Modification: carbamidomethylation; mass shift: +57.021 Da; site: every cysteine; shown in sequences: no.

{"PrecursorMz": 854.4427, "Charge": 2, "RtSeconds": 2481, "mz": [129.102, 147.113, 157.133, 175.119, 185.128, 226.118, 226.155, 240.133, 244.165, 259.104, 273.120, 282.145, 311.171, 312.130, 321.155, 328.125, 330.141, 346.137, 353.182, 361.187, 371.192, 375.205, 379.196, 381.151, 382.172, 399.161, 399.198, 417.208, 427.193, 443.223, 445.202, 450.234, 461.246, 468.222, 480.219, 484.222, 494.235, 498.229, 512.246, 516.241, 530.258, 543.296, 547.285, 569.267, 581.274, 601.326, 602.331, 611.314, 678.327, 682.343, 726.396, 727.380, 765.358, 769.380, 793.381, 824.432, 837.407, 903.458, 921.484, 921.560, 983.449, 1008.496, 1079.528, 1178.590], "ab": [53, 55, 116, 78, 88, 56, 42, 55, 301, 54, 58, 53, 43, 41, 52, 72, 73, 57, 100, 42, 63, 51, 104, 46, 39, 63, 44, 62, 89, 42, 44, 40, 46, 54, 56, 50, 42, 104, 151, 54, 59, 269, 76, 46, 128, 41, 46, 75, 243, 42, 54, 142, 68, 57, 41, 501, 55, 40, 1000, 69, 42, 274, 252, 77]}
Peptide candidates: {"ALSGGGSVASPPPSPAMPK": 0.99}
Mods: none | Chemical formula: C74H122N20O24S | Calculated mass: 1706.8662 Da | Precursor error: +2.7 ppm | Share of listed intensity explained: 57% | Bond coverage: 10 of 18 | Source protein: GRB10-interacting GYF protein 1 (GIGYF1, O75420) | Stretches of unproven order: A1-L2, S3-G6, V8-S10, P13-S14, P15-A16
Labelled peaks:
m/z 129.102: y(1)-H2O
m/z 147.113: y(1)
m/z 157.133: a(2)
m/z 185.128: b(2)
m/z 226.155: y(2)-H2O
m/z 244.165: y(2)
m/z 259.104: internal SGGG
m/z 282.145: internal SPP
m/z 311.171: b(4)-H2O
m/z 353.182: internal ASPP
m/z 375.205: y(3)
m/z 379.196: internal SPPP
m/z 443.223: b(6)
m/z 450.234: internal PPSPA
m/z 461.246: y(9)++
m/z 484.222: internal PSPAM
m/z 512.246: b(7)-H2O
m/z 530.258: b(7)
m/z 543.296: y(5)
m/z 547.285: internal PPPSPA
m/z 581.274: internal PPSPAM
m/z 611.314: b(8)-H2O
m/z 727.380: y(7)
m/z 769.380: b(10)-H2O
m/z 824.432: y(8)
m/z 921.484: y(9)

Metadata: The sample analysed here came from Homo sapiens. The sample: clinical group: histologically normal; time: adult; material: CD8+ T cells; extract: basic reversed-phase peptide fractionation; method: basic reversed-phase fractionation, LTQ Orbitrap Elite; fraction: 06. Enzyme used for proteolysis: trypsin. The fragmentation method was HCD.